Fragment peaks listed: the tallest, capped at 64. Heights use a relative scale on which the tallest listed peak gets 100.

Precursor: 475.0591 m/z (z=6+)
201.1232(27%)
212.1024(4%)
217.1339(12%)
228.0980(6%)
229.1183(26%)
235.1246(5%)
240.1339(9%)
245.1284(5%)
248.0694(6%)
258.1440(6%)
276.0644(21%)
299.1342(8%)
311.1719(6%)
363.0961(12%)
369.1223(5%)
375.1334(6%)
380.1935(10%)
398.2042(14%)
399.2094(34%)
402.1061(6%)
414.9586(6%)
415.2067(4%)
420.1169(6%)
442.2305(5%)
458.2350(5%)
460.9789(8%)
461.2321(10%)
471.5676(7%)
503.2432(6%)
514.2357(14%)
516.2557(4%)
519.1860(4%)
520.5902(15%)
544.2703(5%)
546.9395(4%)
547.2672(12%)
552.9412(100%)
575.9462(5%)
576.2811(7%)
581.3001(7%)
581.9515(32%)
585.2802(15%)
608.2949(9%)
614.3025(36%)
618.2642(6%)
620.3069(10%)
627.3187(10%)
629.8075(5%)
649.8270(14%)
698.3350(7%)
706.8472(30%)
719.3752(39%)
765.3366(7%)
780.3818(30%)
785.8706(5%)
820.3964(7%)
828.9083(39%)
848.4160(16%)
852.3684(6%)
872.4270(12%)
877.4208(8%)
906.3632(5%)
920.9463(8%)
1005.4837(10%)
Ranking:
  VASASAGSC(+57.02)DVPSPFNHRPGSHLDSHR (almost certain, 99%)
Modifications: carbamidomethylation on C9
Molecular formula: C118H181N41O40S
Calculated monoisotopic mass: 2844.3110 Da
Share of listed intensity explained: 71%
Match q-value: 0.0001
Protein's organism: Homo sapiens
Measured neutral mass: 2844.311 Da
Residues whose order the peaks leave open: V1-S3, A4-G7, S8-D10, P19-H22, S25-R27
Peak annotations: 201.12 [int. LD-CO] | 217.13 [int. PF-CO] | 229.12 [int. LD] | 240.13 [b3-H2O] | 245.13 [int. PF] | 248.07 [int. SC(+57.02)] | 258.14 [b3] | 276.06 [int. C(+57.02)D] | 311.17 [b4-H2O] | 363.10 [int. SC(+57.02)D] | 375.13 [int. C(+57.02)DV] | 398.20 [b5-H2O] | 399.21 [y3] | 420.12 [int. GSC(+57.02)D] | 471.57 [y12 3+] | 503.24 [y9 2+] | 514.24 [y4] | 520.59 [y13 3+] | 544.27 [b7] | 552.94 [y14 3+] | 581.30 [y10 2+] | 581.95 [y15 3+] | 614.30 [y16 3+] | 627.32 [y5] | 649.83 [y11 2+] | 698.34 [y12-NH3 2+] | 706.85 [y12 2+] | 780.38 [y13 2+] | 820.40 [y14-NH3 2+] | 828.91 [y14 2+] | 872.43 [y15 2+] | 906.36 [b10] | 920.95 [y16 2+] | 1005.48 [y9]

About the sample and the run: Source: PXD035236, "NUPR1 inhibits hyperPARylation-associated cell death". Sampled organism(s): Homo sapiens. Sample details: strain: MiaPaCa-2; material: cell lysate immunoprecipitate; genotype: Flag-NUPR1 overexpression; treatment: control (complete DMEM); time: 24 h; extract: anti-Flag immunoprecipitation. The peptides come from proteins digested with trypsin. Note that the data were acquired on Q Exactive Plus with HCD fragmentation.